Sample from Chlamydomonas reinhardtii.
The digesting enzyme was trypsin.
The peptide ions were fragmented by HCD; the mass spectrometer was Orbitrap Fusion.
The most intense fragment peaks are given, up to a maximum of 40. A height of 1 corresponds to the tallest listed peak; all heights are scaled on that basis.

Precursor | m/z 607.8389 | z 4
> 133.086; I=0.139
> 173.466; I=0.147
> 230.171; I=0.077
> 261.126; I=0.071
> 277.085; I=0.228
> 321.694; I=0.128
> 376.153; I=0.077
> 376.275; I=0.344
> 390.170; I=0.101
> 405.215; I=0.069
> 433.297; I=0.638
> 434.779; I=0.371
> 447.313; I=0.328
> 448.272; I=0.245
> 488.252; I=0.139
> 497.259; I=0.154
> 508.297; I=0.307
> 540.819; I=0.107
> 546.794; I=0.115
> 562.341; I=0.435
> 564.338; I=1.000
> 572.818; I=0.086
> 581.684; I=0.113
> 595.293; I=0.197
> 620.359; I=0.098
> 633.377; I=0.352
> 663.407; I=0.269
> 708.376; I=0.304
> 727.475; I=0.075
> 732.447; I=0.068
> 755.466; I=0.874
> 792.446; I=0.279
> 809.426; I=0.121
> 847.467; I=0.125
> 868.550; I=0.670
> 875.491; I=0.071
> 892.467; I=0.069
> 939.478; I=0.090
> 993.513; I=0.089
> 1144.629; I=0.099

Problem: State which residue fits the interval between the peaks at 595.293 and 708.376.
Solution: A difference of 113.083 is observed; it matches leucine or isoleucine (L/I), residue mass 113.084.

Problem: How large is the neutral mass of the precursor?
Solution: 2427.326 Da, from (m/z − 1.00728) × 4.

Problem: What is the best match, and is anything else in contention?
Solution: [TMT6plex]-DSYLTTTVSSLALDVADAK[TMT6plex]
Posterior probability: 99%
Lower-ranked matches: n/a

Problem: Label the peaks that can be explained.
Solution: 562.341 [y3+], 633.377 [y4+], 376.275 [y1+], 447.313 [y2+], 708.376 [b4+], 595.293 [b3+], 847.467 [y6+], 809.426 [b5+], 993.513 [b7-H2O+], 230.171 [cleaved tag], 892.467 [b6-H2O+], 732.447 [y5+]

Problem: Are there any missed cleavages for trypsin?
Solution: Missed sites: 0.

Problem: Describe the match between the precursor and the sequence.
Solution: The theoretical value, m/z 607.8360, yields a relative error of +4.7 ppm.